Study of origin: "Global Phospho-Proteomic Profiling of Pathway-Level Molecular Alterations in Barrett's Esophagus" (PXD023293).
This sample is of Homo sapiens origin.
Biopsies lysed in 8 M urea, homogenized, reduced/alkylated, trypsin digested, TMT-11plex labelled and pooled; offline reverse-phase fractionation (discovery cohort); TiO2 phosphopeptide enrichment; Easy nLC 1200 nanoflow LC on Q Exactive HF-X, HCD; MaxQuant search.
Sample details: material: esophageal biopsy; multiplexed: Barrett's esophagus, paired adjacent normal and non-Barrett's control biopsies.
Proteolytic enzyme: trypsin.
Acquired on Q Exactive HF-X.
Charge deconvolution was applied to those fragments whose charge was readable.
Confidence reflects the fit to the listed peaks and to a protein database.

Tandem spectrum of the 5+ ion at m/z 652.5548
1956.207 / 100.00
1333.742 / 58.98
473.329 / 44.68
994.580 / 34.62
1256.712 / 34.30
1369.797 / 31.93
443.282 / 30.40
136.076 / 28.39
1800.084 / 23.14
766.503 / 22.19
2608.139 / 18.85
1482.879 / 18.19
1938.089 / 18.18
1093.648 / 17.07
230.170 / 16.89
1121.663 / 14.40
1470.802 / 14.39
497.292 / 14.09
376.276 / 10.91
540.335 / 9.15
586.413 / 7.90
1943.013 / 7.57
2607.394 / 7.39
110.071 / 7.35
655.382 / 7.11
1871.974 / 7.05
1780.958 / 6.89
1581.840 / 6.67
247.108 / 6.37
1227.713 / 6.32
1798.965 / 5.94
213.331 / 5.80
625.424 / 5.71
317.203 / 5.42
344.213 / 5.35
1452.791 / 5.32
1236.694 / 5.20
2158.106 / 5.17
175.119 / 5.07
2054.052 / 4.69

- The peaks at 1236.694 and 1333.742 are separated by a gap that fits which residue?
  Here the gap is 97.048, a match for proline (P) with its residue mass of 97.053.

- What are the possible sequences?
  (tmt)-NVPILYTASQAC(cam)LQHPDVAAYK(tmt)ANR
Confidence: confident
Could also be: none in contention

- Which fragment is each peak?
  {"immonium H": 110.071, "immonium Y": 136.076, "y_1": 175.119, "intact tag": 230.170, "b_1": 344.213, "b_2": 443.282, "b_3": 540.335, "b_5": 766.503, "y_8": 1121.663, "y_9": 1236.694, "y_10": 1333.742, "y_11-H2O": 1452.791, "y_11": 1470.802, "y_12-NH3": 1581.840, "y_14": 1871.974, "y_15": 1943.013, "y_16-NH3": 2054.052, "y_17": 2158.106}

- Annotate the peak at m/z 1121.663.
  Identity of m/z 1121.663: y_8 - the last 8 residues (VAAYKANR), charge 1+.

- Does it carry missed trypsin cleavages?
  1 altogether: after K22.

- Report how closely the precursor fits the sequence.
  From the calculated m/z, 652.5550, an error of -0.3 ppm follows.